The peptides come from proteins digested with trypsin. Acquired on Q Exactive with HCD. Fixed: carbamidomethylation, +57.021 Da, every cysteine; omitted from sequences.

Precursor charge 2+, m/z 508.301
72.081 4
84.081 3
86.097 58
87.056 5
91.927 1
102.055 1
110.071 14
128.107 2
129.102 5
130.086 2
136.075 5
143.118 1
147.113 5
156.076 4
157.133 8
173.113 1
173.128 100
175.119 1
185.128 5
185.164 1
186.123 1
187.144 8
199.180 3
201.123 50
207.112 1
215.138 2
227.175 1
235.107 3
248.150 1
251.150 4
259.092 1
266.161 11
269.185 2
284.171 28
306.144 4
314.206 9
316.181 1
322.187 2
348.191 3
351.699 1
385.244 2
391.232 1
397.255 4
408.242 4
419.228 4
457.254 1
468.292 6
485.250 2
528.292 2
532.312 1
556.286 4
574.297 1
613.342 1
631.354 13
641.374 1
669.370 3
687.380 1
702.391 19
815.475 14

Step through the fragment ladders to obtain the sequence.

The 2+ precursor ion, m/z 508.301, has neutral mass 1014.587 Da.

We read the y series from the C-terminus, starting from water plus a proton (19.018):
y1 147.113: +128.095 = K
y2 284.171: +137.058 = H
y3 397.255: +113.084 = L/I
y4 468.292: +71.037 = A
y5 631.354: +163.062 = Y
y6 702.391: +71.037 = A
y7 815.475: +113.084 = L/I
The last y ion falls 200.12 short of MH+, which corresponds to possibly L/I + S, or T + V (order not shown)

For the b series, read from the N-terminus and start from a proton (1.007):
b2 201.123: +200.116 = possibly L/I + S, or T + V (order not shown)
b3 314.206: +113.083 = L/I
b4 385.244: +71.038 = A

That gives [200.116]LAYALHK; these steps do not settle the rest. L stands for leucine or isoleucine, which have the same mass.

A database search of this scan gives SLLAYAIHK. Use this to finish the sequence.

200.116: SL, 200.116 by calculation
The whole peptide comes to 1014.586 Da, against 1014.587 measured.

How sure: near certain
Annotation: a2 = 173.128, immonium L/I = 86.097, b2 = 201.123, y2 = 284.171, y6 = 702.391, y7 = 815.475, immonium H = 110.071, y5 = 631.354, y2-H2O = 266.161, b3 = 314.206, LA-CO internal = 157.133, y4 = 468.292, y1-H2O = 129.102, y1 = 147.113, LA internal = 185.128, immonium Y = 136.075, LAYA internal = 419.228, y3 = 397.255, y7(2+) = 408.242, AYA internal = 306.144, IH internal = 251.150, immonium K-NH3 = 84.081, LAY internal = 348.191, LL-CO internal = 199.180, AY internal = 235.107, y1-NH3 = 130.086, AIH internal = 322.187, YAIH internal = 485.250, b4 = 385.244, y5(2+) = 316.181, LL internal = 227.175, y6(2+) = 351.699, AY-CO internal = 207.112